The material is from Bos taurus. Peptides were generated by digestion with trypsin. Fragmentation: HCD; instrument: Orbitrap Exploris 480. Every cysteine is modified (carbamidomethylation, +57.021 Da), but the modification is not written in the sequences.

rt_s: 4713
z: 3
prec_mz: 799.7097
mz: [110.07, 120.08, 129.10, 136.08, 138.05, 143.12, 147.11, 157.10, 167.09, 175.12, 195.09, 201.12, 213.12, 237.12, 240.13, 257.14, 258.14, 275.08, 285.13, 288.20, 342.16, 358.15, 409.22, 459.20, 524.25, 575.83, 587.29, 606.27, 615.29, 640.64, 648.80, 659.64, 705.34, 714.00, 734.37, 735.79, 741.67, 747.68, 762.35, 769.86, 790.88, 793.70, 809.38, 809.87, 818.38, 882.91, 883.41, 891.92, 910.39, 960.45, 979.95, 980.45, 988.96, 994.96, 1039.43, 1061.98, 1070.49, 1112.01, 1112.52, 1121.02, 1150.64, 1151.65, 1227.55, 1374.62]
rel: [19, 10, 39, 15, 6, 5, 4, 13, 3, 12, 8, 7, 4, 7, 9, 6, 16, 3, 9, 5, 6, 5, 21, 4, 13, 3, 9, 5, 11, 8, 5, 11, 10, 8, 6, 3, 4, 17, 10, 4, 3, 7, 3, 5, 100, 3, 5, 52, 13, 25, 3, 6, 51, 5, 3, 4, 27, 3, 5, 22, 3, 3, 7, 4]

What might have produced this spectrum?
GVTYGHFPELTREPSSDDFSR - confident, 99%

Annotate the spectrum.
110.07: immonium H
120.08: immonium F
129.10: a_2
136.08: immonium Y
157.10: b_2
167.09: int(GH-CO)
175.12: y_1
195.09: int(GH)
201.12: int(VT)
240.13: b_3-H2O
257.14: int(HF-CO)
258.14: b_3
285.13: int(HF)
342.16: int(GHF)
358.15: int(YGH)
409.22: y_3
459.20: int(TYGH)
524.25: y_4
587.29: a_6
615.29: b_6
648.80: y_11++
705.34: y_12++
714.00: y_18+++
747.68: y_19+++
762.35: b_7
769.86: y_13++
793.70: parent-H2O+++
809.38: y_14-H2O++
809.87: y_14-NH3++
818.38: y_14++
882.91: y_15-H2O++
883.41: y_15-H2O++ 13C
891.92: y_15++
910.39: y_8
960.45: y_16++
979.95: y_17-H2O++
980.45: y_17-NH3++
988.96: y_17++
994.96: b_18++
1039.43: y_9
1061.98: y_18-NH3++
1070.49: y_18++
1112.01: b_20++
1112.52: b_20++ 13C
1121.02: y_19++